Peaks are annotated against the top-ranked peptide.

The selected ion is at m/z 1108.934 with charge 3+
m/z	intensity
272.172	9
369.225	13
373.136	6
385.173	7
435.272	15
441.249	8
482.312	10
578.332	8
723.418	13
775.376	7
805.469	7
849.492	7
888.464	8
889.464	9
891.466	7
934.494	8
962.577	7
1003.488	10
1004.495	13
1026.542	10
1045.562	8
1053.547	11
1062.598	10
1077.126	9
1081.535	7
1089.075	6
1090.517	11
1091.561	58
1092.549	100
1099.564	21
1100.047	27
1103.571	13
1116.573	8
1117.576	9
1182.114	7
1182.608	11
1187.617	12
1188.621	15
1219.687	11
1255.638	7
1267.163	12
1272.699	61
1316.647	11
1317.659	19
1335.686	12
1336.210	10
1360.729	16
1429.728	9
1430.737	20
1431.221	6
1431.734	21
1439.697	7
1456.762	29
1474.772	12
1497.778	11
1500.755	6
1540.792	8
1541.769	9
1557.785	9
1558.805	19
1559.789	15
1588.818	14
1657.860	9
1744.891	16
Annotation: 723.42 = y7; 1062.60 = y10; 1360.73 = y13; 1497.78 = y14; 891.47 = y16(2+); 1053.55 = y19(2+); 1089.08 = y20(2+); 1182.11 = y21(2+); 1267.16 = y23(2+); 1335.69 = y24(2+); 1456.76 = y26(2+); 849.49 = b8; 962.58 = b9; 1219.69 = b11; 1026.54 = b18(2+); 1045.56 = y10-NH3; 1182.61 = y21(2+) iso1
Sequence: VLLSLEHGLWAPNLHFHSPNPEIPALLD(-h2o)GR
Estimated confidence: 35%
Measured neutral mass: 3323.780 Da

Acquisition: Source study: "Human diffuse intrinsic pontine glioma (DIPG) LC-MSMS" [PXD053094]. Sample: Homo sapiens. Recorded for this sample: material: anti-Flag immunoprecipitate from whole-cell lysate; extract: Flag affinity pull-down, SDS-PAGE gel bands. The digesting enzyme was trypsin. Data were collected with HCD fragmentation on Q Exactive HF.